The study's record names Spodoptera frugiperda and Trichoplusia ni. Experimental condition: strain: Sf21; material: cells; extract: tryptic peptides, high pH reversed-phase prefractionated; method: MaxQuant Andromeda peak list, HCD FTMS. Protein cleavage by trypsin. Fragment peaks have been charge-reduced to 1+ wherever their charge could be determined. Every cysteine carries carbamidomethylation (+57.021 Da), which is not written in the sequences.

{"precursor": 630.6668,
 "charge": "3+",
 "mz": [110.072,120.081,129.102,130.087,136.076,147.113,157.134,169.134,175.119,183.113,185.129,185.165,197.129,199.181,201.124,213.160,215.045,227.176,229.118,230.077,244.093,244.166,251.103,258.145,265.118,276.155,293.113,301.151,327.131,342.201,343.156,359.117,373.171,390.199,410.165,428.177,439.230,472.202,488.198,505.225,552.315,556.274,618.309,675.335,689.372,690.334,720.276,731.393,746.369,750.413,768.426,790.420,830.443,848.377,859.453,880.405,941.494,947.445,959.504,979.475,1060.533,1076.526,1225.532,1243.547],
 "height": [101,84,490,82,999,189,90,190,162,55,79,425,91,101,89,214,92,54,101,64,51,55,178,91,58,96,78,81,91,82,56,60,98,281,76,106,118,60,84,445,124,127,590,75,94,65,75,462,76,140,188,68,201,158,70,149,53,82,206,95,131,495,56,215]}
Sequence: IVKPDNTYEVLIDNEK - 0.99
Modifications: none; Theoretical neutral mass: 1888.9782 Da; Intensity explained: 63%; Backbone bonds with an ion: 10 of 15; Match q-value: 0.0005; Neutral mass: 1888.979 Da; Order not shown by the fragments: I1-V2, K3-T7
Peak labels: [(147.113, "y1"), (276.155, "y2"), (390.199, "y3"), (505.225, "y4"), (618.309, "y5"), (731.393, "y6"), (959.504, "y8"), (213.160, "b2"), (768.426, "b7"), (1060.533, "b9"), (129.102, "y1-H2O"), (130.087, "y1-NH3"), (258.145, "y2-H2O"), (373.171, "y3-NH3"), (488.198, "y4-NH3"), (941.494, "y8-H2O"), (750.413, "b7-H2O"), (185.165, "a2"), (199.181, "int LI-CO"), (201.124, "int EV-CO"), (227.176, "int LI"), (229.118, "int EV"), (230.077, "int DN"), (244.093, "int NE"), (265.118, "int TY"), (293.113, "int YE"), (327.131, "int PDN"), (342.201, "int EVL"), (359.117, "int DNE"), (428.177, "int PDNT"), (472.202, "int IDNE"), (136.076, "Y immonium")]